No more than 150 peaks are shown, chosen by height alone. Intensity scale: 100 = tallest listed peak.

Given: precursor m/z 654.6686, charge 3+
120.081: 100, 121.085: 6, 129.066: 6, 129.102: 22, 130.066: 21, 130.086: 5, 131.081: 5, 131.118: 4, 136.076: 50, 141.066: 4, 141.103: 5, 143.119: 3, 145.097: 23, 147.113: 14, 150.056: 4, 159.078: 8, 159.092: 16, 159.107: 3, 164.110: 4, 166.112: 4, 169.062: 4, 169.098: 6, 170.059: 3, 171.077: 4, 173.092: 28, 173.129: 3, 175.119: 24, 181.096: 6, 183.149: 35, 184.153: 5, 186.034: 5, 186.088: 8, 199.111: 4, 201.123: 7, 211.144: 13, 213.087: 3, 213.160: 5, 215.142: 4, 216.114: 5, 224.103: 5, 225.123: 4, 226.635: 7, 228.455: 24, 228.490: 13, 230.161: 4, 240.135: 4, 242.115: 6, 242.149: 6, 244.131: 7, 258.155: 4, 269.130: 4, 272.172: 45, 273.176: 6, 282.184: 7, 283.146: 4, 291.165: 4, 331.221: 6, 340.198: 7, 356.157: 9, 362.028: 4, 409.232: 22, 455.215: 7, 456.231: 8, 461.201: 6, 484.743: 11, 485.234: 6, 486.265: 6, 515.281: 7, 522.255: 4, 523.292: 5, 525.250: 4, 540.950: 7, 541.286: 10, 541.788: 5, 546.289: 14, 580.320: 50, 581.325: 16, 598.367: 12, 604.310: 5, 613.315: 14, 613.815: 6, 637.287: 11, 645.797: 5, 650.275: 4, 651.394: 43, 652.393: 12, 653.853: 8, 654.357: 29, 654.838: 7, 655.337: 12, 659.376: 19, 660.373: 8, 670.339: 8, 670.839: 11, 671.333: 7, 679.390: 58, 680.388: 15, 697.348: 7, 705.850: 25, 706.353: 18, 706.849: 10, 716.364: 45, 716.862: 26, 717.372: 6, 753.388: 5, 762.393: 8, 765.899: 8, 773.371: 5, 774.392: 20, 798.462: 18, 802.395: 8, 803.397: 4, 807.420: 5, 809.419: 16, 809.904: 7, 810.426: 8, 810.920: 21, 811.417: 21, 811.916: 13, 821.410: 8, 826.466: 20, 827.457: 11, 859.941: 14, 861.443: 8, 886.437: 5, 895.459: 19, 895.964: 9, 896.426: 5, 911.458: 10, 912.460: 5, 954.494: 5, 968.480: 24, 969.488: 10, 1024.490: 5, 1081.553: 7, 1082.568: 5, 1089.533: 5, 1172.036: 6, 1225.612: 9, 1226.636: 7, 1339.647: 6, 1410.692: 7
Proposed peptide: TAATSVPAYEPLDSLDRR (0.90)
Modified residues: none | Species: Homo sapiens
Interpreted peaks: 136.076 (imm. Y) | 716.364 (y12++) | 173.092 (b2) | 716.862 (y12++ isotope) | 175.119 (y1) | 145.097 (a2) | 895.459 (y16++) | 809.419 (y14++) | 859.941 (y15++) | 895.964 (y16++ isotope) | 765.899 (y13++) | 244.131 (b3) | 331.221 (y2) | 486.265 (y8++) | 954.494 (y8-NH3) | 166.112 (y2++)

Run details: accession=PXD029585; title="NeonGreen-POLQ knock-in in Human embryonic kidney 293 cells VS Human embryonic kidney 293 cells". The sample was prepared from Homo sapiens. Conditions of this sample: strain: HEK-293T; material: nuclear extract; extract: mNeonGreen-Trap immunoprecipitation. Digestion: trypsin. Fragmentation by HCD; spectra measured on Orbitrap Exploris 480.